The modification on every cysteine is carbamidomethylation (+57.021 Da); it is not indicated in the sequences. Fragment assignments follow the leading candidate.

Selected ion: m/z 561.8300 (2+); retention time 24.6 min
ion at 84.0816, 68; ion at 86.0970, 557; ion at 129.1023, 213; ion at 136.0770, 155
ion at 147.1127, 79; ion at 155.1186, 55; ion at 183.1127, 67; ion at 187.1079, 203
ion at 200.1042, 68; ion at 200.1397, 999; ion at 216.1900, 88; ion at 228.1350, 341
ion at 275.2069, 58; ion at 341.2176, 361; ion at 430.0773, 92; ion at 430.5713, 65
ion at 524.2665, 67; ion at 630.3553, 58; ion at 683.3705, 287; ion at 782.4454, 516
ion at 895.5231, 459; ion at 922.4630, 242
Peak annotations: 147.11 y1 +K; 275.21 y2 +K; 683.37 y6; 782.45 y7 +V; 895.52 y8 +L; 228.14 b2 +NL; 341.22 b3 +L; 129.10 y1-H2O; 200.14 a2; 187.11 internal VS; 84.08 imm(K-NH3); 86.10 imm(L/I); 136.08 imm(Y)
Peptide candidates:
  NLLVSYSAKK - 99%
Calculated mass: 1121.6445 Da
Explained intensity: 84%
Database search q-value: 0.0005
Residues whose order the peaks leave open: N1-L2, S5-A8

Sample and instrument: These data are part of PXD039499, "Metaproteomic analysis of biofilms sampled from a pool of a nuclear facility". The sample: organism: biofilm bacterial community (Sphingomonas, Caulobacter, Acidovorax); material: biofilm scraped from pool wall; setting: storage pool for radioactive materials in a nuclear facility. The protein sample was treated with trypsin for digestion. Which instrument? Q Exactive HF.